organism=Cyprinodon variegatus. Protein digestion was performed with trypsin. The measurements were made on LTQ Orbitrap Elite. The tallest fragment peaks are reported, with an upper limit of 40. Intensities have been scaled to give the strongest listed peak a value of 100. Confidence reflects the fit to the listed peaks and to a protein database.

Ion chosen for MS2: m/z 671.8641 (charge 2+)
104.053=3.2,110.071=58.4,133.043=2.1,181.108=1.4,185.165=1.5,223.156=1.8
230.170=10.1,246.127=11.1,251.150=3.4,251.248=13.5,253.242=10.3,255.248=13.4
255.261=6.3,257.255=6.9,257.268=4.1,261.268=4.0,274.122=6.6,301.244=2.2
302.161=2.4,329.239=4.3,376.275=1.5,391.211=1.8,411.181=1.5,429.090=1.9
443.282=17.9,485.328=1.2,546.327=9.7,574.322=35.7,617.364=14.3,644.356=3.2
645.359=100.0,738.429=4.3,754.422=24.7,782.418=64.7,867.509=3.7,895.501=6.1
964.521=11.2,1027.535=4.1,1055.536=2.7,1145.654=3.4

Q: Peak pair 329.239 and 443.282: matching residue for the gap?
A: Subtraction gives 114.043, which matches the residue mass of asparagine (N) (114.043).

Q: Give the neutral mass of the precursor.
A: 1341.714 Da, which is the difference m/z − 1.00728 multiplied by 2.

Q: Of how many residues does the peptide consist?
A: Length: 10 residues.

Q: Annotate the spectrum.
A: b1 +[TMT6plex]-V 329.239, b2 +N 443.282, b3 +M 574.322, b4 +A 645.359, b5 +H 782.418, b6 +L 895.501, b7 +C[Carbamidomethyl] 1055.536, a1 301.244, a3 546.327, a4 617.364, a5 754.422, a6 867.509, a7 1027.535, internal HL-CO 223.156, internal LC[Carbamidomethyl]-CO 246.127, internal HL 251.150, internal LC[Carbamidomethyl] 274.122, internal HLC[Carbamidomethyl] 411.181, immonium M 104.053, immonium H 110.071, immonium C(cam) 133.043, whole tag 230.170

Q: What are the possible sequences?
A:
- [TMT6plex]-VNMAHLC[Carbamidomethyl]IVG: confident